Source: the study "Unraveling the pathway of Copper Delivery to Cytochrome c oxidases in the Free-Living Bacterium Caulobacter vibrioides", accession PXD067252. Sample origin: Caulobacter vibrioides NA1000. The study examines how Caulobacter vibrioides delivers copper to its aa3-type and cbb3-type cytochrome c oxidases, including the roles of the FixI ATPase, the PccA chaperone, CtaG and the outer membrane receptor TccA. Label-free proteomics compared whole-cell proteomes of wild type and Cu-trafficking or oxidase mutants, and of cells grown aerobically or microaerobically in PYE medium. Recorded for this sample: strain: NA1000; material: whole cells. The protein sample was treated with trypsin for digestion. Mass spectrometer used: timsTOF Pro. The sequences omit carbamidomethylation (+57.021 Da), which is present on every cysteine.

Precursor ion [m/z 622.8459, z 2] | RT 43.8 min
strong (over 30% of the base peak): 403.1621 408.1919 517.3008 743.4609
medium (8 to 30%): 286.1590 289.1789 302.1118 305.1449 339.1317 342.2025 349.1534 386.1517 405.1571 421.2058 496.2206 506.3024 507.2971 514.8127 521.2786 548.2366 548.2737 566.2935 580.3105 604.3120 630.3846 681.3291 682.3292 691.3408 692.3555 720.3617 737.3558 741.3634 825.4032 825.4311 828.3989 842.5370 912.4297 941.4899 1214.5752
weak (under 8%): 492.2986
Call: TDWVLIDIAAK, almost certain, 99%
Modified residues: none; Matched intensity: 23%; Cleavages seen: 4 of 10; Taxon: Caulobacter vibrioides; Precursor neutral mass: 1243.677 Da
Interpreted peaks:
342.2025  int. LID
403.1621  b3
506.3024  y9-NH3²⁺
514.8127  y9²⁺
517.3008  y5
630.3846  y6
842.5370  y8